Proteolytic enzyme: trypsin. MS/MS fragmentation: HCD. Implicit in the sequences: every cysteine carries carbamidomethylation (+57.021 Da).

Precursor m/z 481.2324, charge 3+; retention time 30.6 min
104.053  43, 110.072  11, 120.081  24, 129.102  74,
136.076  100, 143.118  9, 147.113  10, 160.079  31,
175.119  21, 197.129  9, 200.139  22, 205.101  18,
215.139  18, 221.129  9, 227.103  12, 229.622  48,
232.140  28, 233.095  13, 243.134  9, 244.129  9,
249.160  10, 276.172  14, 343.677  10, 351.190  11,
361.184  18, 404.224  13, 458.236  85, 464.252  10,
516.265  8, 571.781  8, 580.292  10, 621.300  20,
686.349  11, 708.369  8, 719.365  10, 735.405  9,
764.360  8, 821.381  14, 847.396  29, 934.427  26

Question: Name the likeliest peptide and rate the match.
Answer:
#1 MTFKSPEYPEGR: 99%

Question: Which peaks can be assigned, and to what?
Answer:
175.12,y1
232.14,y2
361.18,y3
458.24,y4
229.62,y4(2+)
621.30,y5
847.40,y7
934.43,y8
233.10,b2
821.38,b7
205.10,a2
227.10,int. PE
276.17,int. FK
464.25,int. TFKS
104.05,imm(M)
120.08,imm(F)
136.08,imm(Y)

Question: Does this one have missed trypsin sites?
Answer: Yes, 1: after K4.

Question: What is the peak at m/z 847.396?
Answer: The peak at m/z 847.396 comes from y7, that is, the last 7 residues (PEYPEGR), charge 1+.

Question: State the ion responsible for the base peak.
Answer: The signal at m/z 136.076 is annotated imm(Y): the immonium ion of tyrosine.